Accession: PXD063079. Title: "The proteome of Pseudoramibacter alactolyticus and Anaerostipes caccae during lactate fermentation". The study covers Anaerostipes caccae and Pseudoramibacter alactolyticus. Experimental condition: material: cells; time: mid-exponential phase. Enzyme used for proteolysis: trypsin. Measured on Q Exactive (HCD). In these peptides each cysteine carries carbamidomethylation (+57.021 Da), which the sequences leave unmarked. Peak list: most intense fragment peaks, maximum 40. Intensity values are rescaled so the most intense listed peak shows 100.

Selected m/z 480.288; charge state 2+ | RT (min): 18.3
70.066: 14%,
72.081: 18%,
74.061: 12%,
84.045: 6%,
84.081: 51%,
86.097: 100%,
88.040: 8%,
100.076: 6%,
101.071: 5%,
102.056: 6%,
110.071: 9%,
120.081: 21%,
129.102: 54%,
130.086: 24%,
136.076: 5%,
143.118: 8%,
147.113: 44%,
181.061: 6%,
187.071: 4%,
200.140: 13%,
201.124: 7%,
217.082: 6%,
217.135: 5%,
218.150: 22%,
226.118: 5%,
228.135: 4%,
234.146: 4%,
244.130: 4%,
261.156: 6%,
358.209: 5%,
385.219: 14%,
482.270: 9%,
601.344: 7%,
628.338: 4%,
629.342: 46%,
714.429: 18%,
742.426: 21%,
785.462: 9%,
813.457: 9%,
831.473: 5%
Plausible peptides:
1. RVEPFIAK - very high, 99%
PTMs: none | Elemental formula: C45H74N12O11 | Matched intensity: 82% | Cleavages seen: 5 of 7 | Protein: Glycerol dehydrogenase (ANACAC_02454, B0MFB9) | Residues: 43-50 | Protein's organism: Anaerostipes caccae | Observed mass: 958.561 Da
Annotation: P immonium (70.066) | V immonium (72.081) | E-H2O immonium (84.045) | K-NH3 immonium (84.081) | L/I immonium (86.097) | E immonium (102.056) | F immonium (120.081) | y1-H2O (129.102) | y1-NH3 (130.086) | y1 (147.113) | y2-H2O (200.140) | y2-NH3 (201.124) | y2 (218.150) | b3 (385.219) | b4 (482.270) | a5 (601.344) | b5 (629.342) | a6 (714.429) | b6 (742.426) | y7-H2O (785.462) | b7 (813.457)